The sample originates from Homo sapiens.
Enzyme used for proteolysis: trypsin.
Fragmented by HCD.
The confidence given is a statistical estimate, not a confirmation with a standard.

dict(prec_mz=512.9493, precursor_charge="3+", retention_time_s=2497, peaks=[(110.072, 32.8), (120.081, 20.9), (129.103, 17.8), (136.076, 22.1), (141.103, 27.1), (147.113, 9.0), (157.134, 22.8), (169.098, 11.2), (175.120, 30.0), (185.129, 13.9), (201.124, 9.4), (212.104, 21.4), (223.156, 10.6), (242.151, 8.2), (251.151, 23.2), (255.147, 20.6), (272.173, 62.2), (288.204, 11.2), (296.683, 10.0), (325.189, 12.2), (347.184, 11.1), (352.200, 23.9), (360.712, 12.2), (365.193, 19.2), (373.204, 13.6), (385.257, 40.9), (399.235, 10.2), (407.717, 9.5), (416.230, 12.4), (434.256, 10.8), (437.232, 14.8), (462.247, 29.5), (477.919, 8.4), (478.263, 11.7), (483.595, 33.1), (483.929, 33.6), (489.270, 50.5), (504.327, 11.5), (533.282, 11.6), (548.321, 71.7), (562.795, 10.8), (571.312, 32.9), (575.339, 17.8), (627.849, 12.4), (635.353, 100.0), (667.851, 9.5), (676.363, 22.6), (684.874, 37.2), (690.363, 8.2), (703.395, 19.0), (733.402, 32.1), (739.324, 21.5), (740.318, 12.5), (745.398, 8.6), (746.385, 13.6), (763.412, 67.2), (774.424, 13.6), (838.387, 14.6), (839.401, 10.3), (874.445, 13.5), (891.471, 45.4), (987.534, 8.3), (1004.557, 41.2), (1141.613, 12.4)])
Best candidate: APNLHLQQSYLPR (near certain)
Formula: C69H109N21O19
Theoretical neutral mass: 1535.8209 Da
Intensity explained: 72%
Source protein: Stabilizer of axonemal microtubules 5 (SAXO5, Q8NA69)
Protein positions: 387-399
Order not fixed by the main ion series: none
What each peak is: 175.12 [y1], 272.17 [y2], 385.26 [y3], 548.32 [y4], 635.35 [y5], 763.41 [y6], 891.47 [y7], 1004.56 [y8], 1141.61 [y9], 571.31 [y9++], 627.85 [y10++], 684.87 [y11++], 733.40 [y12++], 489.27 [y12+++], 169.10 [b2], 533.28 [b5], 774.42 [b7], 745.40 [y6-H2O], 746.39 [y6-NH3], 373.20 [y6-H2O++], 874.45 [y7-NH3], 437.23 [y7-H2O++], 987.53 [y8-NH3], 562.80 [y9-NH3++], 676.36 [y11-NH3++], 141.10 [a2], 255.15 [a3], 212.10 [internal-PN], 223.16 [internal-LH-CO], 242.15 [internal-LQ], 251.15 [internal-LH], 325.19 [internal-PNL], 365.19 [internal-NLH], 462.25 [internal-PNLH], 703.40 [internal-PNLHLQ], 110.07 [imm H], 136.08 [imm Y]